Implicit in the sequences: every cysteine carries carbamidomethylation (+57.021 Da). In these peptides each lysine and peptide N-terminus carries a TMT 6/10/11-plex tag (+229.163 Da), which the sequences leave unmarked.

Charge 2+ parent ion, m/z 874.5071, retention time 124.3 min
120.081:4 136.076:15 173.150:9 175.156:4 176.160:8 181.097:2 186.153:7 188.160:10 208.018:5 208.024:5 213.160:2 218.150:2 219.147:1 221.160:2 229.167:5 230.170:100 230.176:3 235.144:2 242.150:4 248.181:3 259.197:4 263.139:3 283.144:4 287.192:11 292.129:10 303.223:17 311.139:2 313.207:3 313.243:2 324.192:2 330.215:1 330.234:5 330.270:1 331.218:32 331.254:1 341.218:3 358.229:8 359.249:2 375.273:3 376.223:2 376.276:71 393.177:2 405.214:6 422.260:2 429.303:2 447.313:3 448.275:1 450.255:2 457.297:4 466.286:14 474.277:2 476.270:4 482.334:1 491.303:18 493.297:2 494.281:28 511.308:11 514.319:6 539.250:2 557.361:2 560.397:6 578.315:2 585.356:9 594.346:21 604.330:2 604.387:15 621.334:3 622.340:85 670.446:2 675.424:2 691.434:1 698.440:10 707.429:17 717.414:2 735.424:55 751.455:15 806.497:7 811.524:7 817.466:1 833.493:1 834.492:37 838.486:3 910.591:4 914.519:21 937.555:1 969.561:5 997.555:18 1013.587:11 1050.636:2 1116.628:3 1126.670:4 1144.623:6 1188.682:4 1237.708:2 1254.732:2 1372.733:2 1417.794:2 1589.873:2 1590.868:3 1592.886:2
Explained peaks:
376.276 → y1 +K
491.303 → y2 +D
604.387 → y3 +L
751.455 → y4 +F
914.519 → y5 +Y
1013.587 → y6 +V
1126.670 → y7 +L
1254.732 → y8 +Q
1417.794 → y9 +Y
331.218 → b1 +T
494.281 → b2 +Y
622.340 → b3 +Q
735.424 → b4 +L
834.492 → b5 +V
997.555 → b6 +Y
1144.623 → b7 +F
1372.733 → b9 +LD
359.249 → y1-NH3
474.277 → y2-NH3
1237.708 → y8-NH3
476.270 → b2-H2O
604.330 → b3-H2O
717.414 → b4-H2O
817.466 → b5-NH3
303.223 → a1
466.286 → a2
594.346 → a3
707.429 → a4
806.497 → a5
969.561 → a6
1116.628 → a7
213.160 → int LV
235.144 → int VY-CO
242.150 → int QL
263.139 → int VY
283.144 → int YF-CO
292.129 → int YQ
311.139 → int YF
341.218 → int QLV
376.223 → int LVY
405.214 → int YQL
539.250 → int YFLD
120.081 → Imm-F
136.076 → Imm-Y
230.170 → cleaved tag
Match: TYQLVYFLDK (0.99)
Modified residues: only the fixed ones | Chemical formula: C79[13C]8H132N14[15N]2O21 | Calculated monoisotopic mass: 1746.9962 Da | Precursor mass error: +2.0 ppm | Backbone bonds with an ion: 9 of 9 | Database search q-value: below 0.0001 | From protein: Aminopeptidase B (RNPEP, Q9H4A4) | Observed mass: 1747.000 Da
Probable second peptide in the scan: GAVGALLVYDIAK/2 at m/z 874.54, with b2 358.229, y2 447.313, b3 457.297, b4 514.319, y3 560.397, b5 585.356, y4 675.424, b6 698.440, b7 811.524, y5 838.486, b8 910.591, y6 937.555, y7 1050.636, b10 1188.682

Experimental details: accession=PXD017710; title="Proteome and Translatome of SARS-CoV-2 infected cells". The biological material was derived from Homo sapiens. Experimental condition: run type: fraction series; material: cells; fraction: 6. Digestion was done with trypsin. Spectra from Q Exactive HF, fragmentation method HCD.